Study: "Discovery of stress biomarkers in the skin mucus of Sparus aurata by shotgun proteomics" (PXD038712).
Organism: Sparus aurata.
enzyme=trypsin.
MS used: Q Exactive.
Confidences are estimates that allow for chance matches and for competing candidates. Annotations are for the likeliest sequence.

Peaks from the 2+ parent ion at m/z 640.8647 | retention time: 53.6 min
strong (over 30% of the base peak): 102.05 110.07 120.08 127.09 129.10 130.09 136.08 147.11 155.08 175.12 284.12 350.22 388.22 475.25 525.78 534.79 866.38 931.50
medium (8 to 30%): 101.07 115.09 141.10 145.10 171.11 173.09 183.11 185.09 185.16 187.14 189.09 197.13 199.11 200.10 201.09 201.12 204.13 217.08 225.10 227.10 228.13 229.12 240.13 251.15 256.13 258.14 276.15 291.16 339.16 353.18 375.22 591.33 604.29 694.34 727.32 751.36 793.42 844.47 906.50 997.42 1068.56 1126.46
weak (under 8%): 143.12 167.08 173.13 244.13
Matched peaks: 147.11: y1; 276.15: y2; 375.22: y3; 844.47: y8; 931.50: y9; 1068.56: y10; 534.79: y10^2+; 591.33: y11^2+; 350.22: b3; 793.42: b8; 906.50: b9; 129.10: y1-H2O; 130.09: y1-NH3; 258.14: y2-H2O; 525.78: y10-H2O^2+; 185.16: a2; 102.05: Imm-E; 110.07: Imm-H
Proposed peptides: {"VLHSGELGIVEK": "99%"}
Elemental formula: C57H97N15O18; Calculated mass: 1279.7136 Da; Share of listed intensity explained: 42%; Backbone bonds with an ion: 8 of 11; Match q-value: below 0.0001; Residues whose order the peaks leave open: G5-G8
Looks chimeric with: GPEMDFESPSGK [z=2] - 155.08: b2; 204.13: y2; 284.12: b3; 291.16: y3; 388.22: y4; 475.25: y5; 604.29: y6; 751.36: y7; 866.38: y8; 997.42: y9; 1126.46: y10